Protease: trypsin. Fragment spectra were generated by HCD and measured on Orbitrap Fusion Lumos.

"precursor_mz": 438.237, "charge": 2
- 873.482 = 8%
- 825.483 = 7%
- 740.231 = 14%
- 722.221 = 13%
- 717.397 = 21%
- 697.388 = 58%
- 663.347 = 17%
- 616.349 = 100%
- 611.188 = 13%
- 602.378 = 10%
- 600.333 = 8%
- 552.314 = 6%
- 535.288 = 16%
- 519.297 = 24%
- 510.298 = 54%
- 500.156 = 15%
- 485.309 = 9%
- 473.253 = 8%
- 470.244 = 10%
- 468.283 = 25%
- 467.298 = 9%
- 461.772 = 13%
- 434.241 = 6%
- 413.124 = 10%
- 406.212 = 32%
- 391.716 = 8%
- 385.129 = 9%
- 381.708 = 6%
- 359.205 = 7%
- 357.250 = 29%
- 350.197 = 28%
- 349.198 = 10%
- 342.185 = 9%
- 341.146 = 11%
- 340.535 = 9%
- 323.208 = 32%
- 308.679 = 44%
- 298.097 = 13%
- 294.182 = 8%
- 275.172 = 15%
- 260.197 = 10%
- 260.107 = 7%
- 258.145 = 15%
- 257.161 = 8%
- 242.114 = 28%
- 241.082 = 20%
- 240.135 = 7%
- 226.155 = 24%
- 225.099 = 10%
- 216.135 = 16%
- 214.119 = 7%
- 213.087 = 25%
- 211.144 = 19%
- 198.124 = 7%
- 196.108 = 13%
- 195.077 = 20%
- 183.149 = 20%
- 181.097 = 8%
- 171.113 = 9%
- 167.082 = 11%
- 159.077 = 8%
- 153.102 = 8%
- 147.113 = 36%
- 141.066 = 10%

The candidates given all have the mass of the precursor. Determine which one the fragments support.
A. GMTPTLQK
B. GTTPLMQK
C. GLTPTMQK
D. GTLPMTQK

B

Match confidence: 99%
Fragment annotation: b2-H2O (141.066); y1 (147.113); b2 (159.077); b3-H2O (242.114); y2-H2O (257.161); y2-NH3 (258.145); y2 (275.172); y5++ (308.679); internal-PLM (342.185); y6-H2O++ (350.197); y6++ (359.205); y3 (406.212); internal-PLMQ (470.244); y4 (519.297); y5 (616.349); y6 (717.397)